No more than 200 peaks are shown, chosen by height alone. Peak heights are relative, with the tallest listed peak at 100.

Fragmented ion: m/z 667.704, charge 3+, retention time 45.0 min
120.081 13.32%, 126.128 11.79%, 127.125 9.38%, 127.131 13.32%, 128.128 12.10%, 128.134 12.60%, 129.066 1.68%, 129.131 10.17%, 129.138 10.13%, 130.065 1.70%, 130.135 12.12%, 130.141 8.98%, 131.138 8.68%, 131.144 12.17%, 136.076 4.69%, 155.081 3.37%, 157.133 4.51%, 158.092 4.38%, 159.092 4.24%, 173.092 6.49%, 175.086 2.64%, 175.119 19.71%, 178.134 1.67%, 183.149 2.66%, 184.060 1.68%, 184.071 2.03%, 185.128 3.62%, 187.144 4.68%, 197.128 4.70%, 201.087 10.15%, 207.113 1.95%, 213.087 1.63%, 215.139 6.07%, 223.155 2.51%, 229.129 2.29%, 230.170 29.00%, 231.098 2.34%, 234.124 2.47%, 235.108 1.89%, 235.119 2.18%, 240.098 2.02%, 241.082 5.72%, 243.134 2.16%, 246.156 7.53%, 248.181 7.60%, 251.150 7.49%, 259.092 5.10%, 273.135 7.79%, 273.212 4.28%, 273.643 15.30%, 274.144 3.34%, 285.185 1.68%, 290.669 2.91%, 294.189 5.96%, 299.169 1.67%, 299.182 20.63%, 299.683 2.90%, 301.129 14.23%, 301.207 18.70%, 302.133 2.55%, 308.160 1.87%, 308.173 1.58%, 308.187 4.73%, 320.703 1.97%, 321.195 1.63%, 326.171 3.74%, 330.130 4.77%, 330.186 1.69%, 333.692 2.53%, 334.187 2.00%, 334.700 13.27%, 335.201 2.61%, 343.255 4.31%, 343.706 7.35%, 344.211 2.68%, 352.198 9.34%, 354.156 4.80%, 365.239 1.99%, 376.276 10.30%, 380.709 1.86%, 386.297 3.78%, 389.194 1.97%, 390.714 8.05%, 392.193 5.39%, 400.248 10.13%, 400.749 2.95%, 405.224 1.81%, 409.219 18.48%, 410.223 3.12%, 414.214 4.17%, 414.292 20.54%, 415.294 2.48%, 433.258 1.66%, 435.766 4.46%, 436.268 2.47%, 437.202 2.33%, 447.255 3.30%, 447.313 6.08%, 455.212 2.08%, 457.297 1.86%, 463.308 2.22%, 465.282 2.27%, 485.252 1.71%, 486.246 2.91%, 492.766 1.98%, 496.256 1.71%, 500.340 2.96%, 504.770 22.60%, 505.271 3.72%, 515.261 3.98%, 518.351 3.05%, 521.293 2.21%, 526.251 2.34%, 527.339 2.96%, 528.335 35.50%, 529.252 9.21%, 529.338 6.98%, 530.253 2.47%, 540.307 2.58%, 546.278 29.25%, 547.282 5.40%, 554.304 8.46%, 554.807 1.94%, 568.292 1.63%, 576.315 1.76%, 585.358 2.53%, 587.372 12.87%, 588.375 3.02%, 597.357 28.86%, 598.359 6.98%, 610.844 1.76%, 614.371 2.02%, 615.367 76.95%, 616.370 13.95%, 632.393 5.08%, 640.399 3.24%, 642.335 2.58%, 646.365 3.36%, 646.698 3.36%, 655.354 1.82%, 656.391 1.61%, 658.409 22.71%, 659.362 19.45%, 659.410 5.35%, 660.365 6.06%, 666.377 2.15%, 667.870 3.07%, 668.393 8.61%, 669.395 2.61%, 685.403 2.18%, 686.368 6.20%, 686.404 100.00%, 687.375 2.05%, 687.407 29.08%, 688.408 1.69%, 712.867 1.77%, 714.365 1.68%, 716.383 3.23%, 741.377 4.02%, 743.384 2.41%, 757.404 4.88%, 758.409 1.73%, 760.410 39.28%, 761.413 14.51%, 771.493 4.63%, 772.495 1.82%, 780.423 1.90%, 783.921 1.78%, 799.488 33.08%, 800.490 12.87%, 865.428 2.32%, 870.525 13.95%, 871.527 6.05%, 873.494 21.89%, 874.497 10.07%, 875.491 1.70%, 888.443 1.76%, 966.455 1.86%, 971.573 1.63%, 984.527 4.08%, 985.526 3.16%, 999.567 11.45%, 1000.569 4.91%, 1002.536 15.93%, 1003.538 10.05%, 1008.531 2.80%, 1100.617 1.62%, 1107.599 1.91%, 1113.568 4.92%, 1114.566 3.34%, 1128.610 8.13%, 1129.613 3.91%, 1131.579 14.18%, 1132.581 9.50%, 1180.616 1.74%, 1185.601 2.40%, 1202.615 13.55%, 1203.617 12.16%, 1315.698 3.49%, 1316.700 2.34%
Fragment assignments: b5 at 686.404, b4 at 615.367, y6 at 760.410, b3 at 528.335, b6 at 799.488, y4 at 546.278, b5 13C at 687.407, intact tag at 230.170, b4-H2O at 597.357, a5 at 658.409, y7 at 873.494, b2 at 414.292, y1 at 175.119, y5 at 659.362, b1 at 301.207, y3 at 409.219, y8 at 1002.536, y4²⁺ at 273.643, y6 13C at 761.413, int. HY at 301.129, y9 at 1131.579, b4 13C at 616.370, b7 at 870.525, y10 at 1202.615, tag reporter at 127.131, a4 at 587.372, b6 13C at 800.490, tag reporter at 128.134, tag reporter at 131.144, y10 13C at 1203.617, tag reporter at 130.135, tag reporter at 128.128, tag reporter at 126.128, b8 at 999.567, tag reporter at 129.131, int. AE at 201.087, tag reporter at 129.138, y7 13C at 874.497, y8 13C at 1003.538, y9 13C at 1132.581, tag reporter at 127.125, int. TLH at 352.198, y4-NH3 at 529.252, tag reporter at 130.141, tag reporter at 131.138, b9 at 1128.610, int. HY-CO at 273.135, y2 at 246.156, int. LH at 251.150, b4-H2O 13C at 598.359, b3 13C at 529.338, int. AE-CO at 173.092, int. IT at 215.139, y5 13C at 660.365, b7 13C at 871.527, int. EE-H2O at 241.082, y4 13C at 547.282, y3-NH3 at 392.193, a5 13C at 659.410, int. EE at 259.092, y9-H2O at 1113.568, b8 13C at 1000.569, int. AEE at 330.130, int. IT-H2O at 197.128, immonium Y at 136.076, int. IT-CO at 187.144, a6 at 771.493, int. AL-CO at 157.133, y1-NH3 at 158.092, a1 at 273.212, int. LHY at 414.214, y8-H2O at 984.527, int. TLHY at 515.261, b9 13C at 1129.613, a2 at 386.297, int. AL at 185.128, y11 at 1315.698, y9-H2O 13C at 1114.566, y4²⁺ 13C at 274.144, y8-H2O 13C at 985.526, y3 13C at 410.223, a4 13C at 588.375, a3 at 500.340, y5-NH3 at 642.335, int. HY 13C at 302.133, int. LH-CO at 223.155, b2 13C at 415.294, y4-NH3 13C at 530.253, y6-NH3 at 743.384, y11 13C at 1316.700, int. EE-CO at 231.098, y2-NH3 at 229.129, int. ITLH at 465.282, int. EI at 243.134, int. TLH-H2O at 334.187, y8-H2O²⁺ at 492.766, int. YA-CO at 207.113, int. YA at 235.108, y6²⁺ at 380.709, a6 13C at 772.495, int. LHYA at 485.252, y5²⁺ at 330.186, b5 13C2 at 688.408, a8 at 971.573, a9 at 1100.617
Leading candidate: (+229.16)-ALNSALAEEITLHYAR
Confidence: 0.99
Formula: C86[13C]4H146N23[15N]O27
Backbone bonds with an ion: 15 of 15
Residues whose order the peaks leave open: none

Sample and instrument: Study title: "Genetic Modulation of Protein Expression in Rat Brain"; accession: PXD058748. This one is from Rattus norvegicus. Conditions of this sample: material: whole brain. The digestion used trypsin. Note that the data were acquired on Orbitrap Fusion with HCD fragmentation.